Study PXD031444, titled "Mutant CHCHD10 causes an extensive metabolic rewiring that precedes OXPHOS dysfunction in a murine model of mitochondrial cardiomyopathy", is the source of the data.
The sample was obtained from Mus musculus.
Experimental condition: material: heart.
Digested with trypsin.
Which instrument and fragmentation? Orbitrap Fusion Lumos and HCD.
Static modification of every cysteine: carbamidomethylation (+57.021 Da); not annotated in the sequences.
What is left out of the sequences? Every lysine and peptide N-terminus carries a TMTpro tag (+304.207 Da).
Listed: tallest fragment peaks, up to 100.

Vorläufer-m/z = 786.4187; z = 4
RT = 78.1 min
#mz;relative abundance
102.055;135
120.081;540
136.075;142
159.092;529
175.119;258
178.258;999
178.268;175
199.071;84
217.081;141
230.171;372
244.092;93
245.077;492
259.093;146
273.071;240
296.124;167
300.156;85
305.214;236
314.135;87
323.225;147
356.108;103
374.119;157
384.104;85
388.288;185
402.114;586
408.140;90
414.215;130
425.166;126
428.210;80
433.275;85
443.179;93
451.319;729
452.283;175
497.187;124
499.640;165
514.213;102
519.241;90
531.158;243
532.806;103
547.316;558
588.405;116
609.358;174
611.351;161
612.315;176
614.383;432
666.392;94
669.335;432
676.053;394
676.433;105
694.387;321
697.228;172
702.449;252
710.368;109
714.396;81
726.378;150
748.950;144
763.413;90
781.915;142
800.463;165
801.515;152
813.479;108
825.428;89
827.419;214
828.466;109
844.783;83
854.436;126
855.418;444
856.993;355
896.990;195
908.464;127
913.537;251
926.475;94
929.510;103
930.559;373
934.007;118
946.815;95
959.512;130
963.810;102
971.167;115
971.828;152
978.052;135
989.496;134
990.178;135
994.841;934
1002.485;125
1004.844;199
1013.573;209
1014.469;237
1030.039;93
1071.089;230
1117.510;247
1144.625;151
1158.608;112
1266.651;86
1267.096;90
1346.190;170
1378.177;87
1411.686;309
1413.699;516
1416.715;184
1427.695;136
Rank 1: FCGWFDAELSEKGAEEAKR (secure)
PTMs: only the fixed ones; Formula: C122[13C]21H219N29[15N]6O41S; Matched intensity: 31%; Cleavages seen: 13 of 18; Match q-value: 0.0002; Source protein: Phosphoglycerate mutase 2 (Pgam2, O70250); Stretches of unproven order: G13-K18
Fragment ions: {"175.119": "y1", "532.806": "y7++", "748.950": "y8++", "499.640": "y8+++", "813.479": "y9++", "856.993": "y10++", "913.537": "y11++", "609.358": "y11+++", "978.052": "y12++", "1013.573": "y13++", "676.053": "y13+++", "1071.089": "y14++", "714.396": "y14+++", "1144.625": "y15++", "763.413": "y15+++", "1346.190": "y18++", "452.283": "b1", "612.315": "b2", "669.335": "b3", "855.418": "b4", "1002.485": "b5", "1117.510": "b6", "990.178": "b18+++", "827.419": "a4", "781.915": "prec-H2O++++", "102.055": "imm. E", "120.081": "imm. F", "159.092": "imm. W", "305.214": "whole tag"}